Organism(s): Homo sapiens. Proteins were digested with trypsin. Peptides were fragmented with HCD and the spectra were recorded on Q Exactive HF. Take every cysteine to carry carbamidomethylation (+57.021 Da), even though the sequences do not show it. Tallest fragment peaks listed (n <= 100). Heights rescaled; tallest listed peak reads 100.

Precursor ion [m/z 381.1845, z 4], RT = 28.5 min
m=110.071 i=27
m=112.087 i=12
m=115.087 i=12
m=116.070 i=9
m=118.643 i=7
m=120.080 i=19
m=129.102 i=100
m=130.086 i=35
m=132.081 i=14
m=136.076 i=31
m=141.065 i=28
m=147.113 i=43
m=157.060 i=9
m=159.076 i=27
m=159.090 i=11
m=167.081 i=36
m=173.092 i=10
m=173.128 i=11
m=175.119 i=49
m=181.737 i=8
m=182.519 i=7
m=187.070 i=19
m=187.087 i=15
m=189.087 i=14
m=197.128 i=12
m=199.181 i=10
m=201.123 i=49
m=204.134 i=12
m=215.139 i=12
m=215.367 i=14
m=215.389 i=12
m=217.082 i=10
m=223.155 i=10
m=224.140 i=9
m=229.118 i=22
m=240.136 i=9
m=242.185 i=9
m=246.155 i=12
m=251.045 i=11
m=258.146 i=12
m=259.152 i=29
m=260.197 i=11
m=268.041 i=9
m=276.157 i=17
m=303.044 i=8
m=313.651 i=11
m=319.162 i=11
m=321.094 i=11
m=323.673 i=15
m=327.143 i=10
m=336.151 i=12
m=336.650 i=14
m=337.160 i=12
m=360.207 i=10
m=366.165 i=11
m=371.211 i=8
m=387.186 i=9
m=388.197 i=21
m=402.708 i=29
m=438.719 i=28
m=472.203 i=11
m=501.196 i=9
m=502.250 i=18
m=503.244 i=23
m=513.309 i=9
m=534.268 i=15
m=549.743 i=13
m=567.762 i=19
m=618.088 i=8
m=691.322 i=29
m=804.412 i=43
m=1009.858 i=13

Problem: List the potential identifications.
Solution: QMKEETEEWRR (prob. 99%)

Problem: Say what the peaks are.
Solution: y1 (175.119); y3^2 (259.152); y6^2 (438.719); y7^2 (503.244); b3 (388.197); y8^2 (567.762); y4^2 (323.673); Imm-R-NH3 (112.087); Imm-W (159.090); a3 (360.207)

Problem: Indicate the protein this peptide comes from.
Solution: Cytospin-B (SPECC1, Q5M775), residues 713 to 723.

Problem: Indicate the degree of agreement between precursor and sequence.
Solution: Using the theoretical m/z of 381.1833, one obtains an error of +3.1 ppm.

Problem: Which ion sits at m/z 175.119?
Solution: m/z 175.119 is due to y1, that is, the last residue (R), charge 1+.

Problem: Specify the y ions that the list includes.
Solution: y1, y3, y4, y6, y7 and y8.